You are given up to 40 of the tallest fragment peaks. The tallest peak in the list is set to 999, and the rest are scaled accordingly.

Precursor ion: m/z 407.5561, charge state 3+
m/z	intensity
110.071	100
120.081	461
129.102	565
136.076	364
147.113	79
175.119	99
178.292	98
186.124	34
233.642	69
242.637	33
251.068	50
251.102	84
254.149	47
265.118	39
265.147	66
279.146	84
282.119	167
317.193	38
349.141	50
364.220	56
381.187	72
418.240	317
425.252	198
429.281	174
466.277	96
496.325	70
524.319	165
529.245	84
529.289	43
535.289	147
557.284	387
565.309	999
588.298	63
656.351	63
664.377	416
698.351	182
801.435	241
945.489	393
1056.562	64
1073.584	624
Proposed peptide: FKGSHVFTAAR (99%)
Modified residues: none; Molecular formula: C56H85N17O14; Theoretical neutral mass: 1219.6462 Da; Share of listed intensity explained: 62%; Bonds covered: 8 of 10; Neutral mass: 1219.646 Da
Ions assigned: 565.309 [y(5)+] | 1073.584 [y(10)+] | 120.081 [immonium F] | 664.377 [y(6)+] | 945.489 [y(9)+] | 557.284 [b(5)+] | 418.240 [y(4)+] | 801.435 [y(7)+] | 282.119 [int GSH] | 110.071 [immonium H] | 175.119 [y(1)+] | 279.146 [b(5)++] | 381.187 [int GSHV] | 1056.562 [y(10)-NH3+] | 656.351 [b(6)+] | 529.289 [a(5)+] | 317.193 [y(3)+] | 186.124 [int KG]

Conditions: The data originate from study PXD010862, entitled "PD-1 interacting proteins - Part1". Species sampled: Mus musculus. Conditions of this sample: material: CD4+ effector T cells; extract: Strep-Tactin affinity purification of PD-1 complexes. The proteins were cleaved with trypsin. Acquisition was done on Orbitrap Fusion Lumos. The peak lists were processed by MaxQuant, which moves fragments of known charge to their 1+ m/z.